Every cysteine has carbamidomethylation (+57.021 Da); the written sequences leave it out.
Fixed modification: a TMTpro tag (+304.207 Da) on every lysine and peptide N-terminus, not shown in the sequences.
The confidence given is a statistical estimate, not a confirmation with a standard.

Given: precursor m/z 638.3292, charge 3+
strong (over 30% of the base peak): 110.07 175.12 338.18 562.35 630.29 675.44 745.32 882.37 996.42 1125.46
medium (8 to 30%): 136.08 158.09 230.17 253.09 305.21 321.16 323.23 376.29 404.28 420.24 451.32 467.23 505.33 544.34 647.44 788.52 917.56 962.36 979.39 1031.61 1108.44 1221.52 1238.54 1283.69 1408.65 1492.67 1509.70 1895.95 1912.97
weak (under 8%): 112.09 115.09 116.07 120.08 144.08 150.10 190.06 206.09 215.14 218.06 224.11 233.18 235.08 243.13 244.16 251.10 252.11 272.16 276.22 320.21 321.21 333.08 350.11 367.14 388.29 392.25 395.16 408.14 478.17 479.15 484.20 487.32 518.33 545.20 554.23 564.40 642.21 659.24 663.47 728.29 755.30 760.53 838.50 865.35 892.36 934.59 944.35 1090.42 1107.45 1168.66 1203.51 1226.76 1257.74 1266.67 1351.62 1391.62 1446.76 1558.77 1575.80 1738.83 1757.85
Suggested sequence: VTGLLENHDYEYR
ID confidence: 99%
Modified residues: only the fixed ones; Calculated monoisotopic mass: 1911.9651 Da; Mass error: +0.3 ppm; Bonds covered: 12 of 12; Protein match: Titin (TTN, A0A9F5I8Y1); Protein's organism: Python bivittatus; Observed mass: 1911.966 Da; Order taken from the database: none
Peak assignments: H immonium at 110.07; R-17 immonium at 112.09; Y immonium at 136.08; y1-17 at 158.09; y1 at 175.12; internal-LE-28 at 215.14; internal-NH-28 at 224.11; internal-LE at 243.13; internal-NH at 252.11; internal-HD at 253.09; internal-TGL at 272.16; cleaved tag at 305.21; y2-17 at 321.16; y2 at 338.18; internal-NHD at 367.14; a1 at 376.29; b1 at 404.28; internal-DYE at 408.14; y3 at 467.23; b2-18 at 487.32; b2 at 505.33; b3-18 at 544.34; internal-HDYE at 545.20; y8-18^2+ at 554.23; b3 at 562.35; y4 at 630.29; a4 at 647.44; b4 at 675.44; y5-17 at 728.29; y5 at 745.32; a5 at 760.53; b5 at 788.52; y6-17 at 865.35; y6 at 882.37; b6 at 917.56; y7-17 at 979.39; y7 at 996.42; b7 at 1031.61; y8-18 at 1107.45; y8-17 at 1108.44; y8 at 1125.46; b8 at 1168.66; y9-17 at 1221.52; y9 at 1238.54; b9-17 at 1266.67; b9 at 1283.69; y10 at 1351.62; y11-17 at 1391.62; y11 at 1408.65; b10 at 1446.76; y12-17 at 1492.67; y12 at 1509.70; b11-17 at 1558.77; b11 at 1575.80; precursor at 1912.97

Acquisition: Sampled organism(s): Python bivittatus. Conditions of this sample: material: heart ventricle tissue; mixed: pooled feeding timepoints (TMT multiplex). Proteolytic enzyme: trypsin. Acquisition instrument: Q Exactive HF-X. Processing: isotope clusters collapsed and converted to charge 1; other peaks left as measured.